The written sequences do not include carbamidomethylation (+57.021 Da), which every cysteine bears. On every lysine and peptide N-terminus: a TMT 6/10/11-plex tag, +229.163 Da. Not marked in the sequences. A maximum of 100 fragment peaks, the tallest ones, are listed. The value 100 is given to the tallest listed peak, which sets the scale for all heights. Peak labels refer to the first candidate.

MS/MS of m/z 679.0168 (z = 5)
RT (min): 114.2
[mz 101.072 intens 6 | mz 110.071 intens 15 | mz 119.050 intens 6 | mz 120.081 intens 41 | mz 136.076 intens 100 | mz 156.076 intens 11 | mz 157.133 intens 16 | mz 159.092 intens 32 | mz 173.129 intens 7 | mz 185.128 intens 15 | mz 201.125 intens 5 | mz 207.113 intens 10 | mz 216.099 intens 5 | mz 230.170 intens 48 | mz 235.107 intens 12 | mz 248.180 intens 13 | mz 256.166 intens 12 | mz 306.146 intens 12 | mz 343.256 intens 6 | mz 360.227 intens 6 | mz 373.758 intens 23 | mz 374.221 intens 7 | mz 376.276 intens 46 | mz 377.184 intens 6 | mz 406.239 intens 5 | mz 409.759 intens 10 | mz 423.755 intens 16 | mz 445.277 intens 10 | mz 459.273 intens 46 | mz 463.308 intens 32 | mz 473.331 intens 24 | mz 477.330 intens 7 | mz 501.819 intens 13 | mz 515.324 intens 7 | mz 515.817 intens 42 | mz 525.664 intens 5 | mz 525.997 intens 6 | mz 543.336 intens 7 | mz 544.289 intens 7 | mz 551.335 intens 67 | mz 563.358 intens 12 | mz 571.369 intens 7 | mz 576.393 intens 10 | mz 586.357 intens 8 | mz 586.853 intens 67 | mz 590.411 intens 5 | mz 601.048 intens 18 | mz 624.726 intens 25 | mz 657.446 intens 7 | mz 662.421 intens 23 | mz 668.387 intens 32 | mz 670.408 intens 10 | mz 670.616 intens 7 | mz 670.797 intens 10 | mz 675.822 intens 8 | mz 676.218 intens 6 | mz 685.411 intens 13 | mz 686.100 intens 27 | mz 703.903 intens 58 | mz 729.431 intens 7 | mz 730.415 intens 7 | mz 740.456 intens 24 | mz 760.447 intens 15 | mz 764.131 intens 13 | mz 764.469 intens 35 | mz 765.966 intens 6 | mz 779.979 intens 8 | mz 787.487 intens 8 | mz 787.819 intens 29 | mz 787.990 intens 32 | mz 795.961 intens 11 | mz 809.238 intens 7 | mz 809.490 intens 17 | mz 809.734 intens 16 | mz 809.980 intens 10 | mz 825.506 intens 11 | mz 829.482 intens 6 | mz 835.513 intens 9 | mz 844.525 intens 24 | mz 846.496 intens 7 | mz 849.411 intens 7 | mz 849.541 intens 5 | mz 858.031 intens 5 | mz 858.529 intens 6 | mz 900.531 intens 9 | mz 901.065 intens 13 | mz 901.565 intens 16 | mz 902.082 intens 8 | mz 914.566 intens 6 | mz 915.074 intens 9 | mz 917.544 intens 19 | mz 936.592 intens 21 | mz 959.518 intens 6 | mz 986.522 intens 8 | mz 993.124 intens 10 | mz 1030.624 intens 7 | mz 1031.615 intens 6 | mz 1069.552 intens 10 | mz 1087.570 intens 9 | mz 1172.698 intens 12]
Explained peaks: y1 +K (376.276); y2 +T (477.330); y3 +L (590.411); y4²⁺ +R (373.758); y10²⁺ (787.990); y10³⁺ (525.664); y11²⁺ +L (844.525); y11³⁺ (563.358); y12²⁺ +L (901.065); y12³⁺ (601.048); y13²⁺ +A (936.592); y13³⁺ (624.726); y14²⁺ +L (993.124); y14³⁺ (662.421); y15³⁺ +A (686.100); y16³⁺ +Y (740.456); y17³⁺ +A (764.131); y18³⁺ +A (787.819); y19³⁺ +I (825.506); b4²⁺ (374.221); b5 +V (846.496); b5²⁺ (423.755); b6 +A (917.544); b6²⁺ (459.273); b7 +I (1030.624); b7²⁺ (515.817); b8²⁺ +A (551.335); b9 +A (1172.698); b9²⁺ (586.853); b10²⁺ +Y (668.387); b11²⁺ +A (703.903); b12²⁺ +L (760.447); b13²⁺ +A (795.961); y11-H2O²⁺ (835.513); b4-H2O (729.431); b4-NH3 (730.415); b5-NH3 (829.482); internal AI-CO (157.133); internal TV-CO (173.129); internal AI (185.128); internal TV (201.125); internal AY-CO (207.113); internal AY (235.107); internal AIA (256.166); internal AAY (306.146); internal AAYA (377.184); imm(Y) (136.076); cleaved tag (230.170); y10³⁺ M+1 (525.997); y17³⁺ M+1 (764.469); y12²⁺ M+1 (901.565)
Possible sequences:
1) RPYTVAIAAYALALLGKLEGDRLTK [0.99]
Chemical formula: C148[13C]12H267N36[15N]3O40
Observed mass: 3390.048 Da
Residues the ladder does not order: R1-T4, G16-D21

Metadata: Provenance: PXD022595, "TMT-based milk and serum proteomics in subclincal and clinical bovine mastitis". Biological source: Bos taurus. Conditions of this sample: material: serum. The peptides come from proteins digested with trypsin. MS/MS acquired on Q Exactive.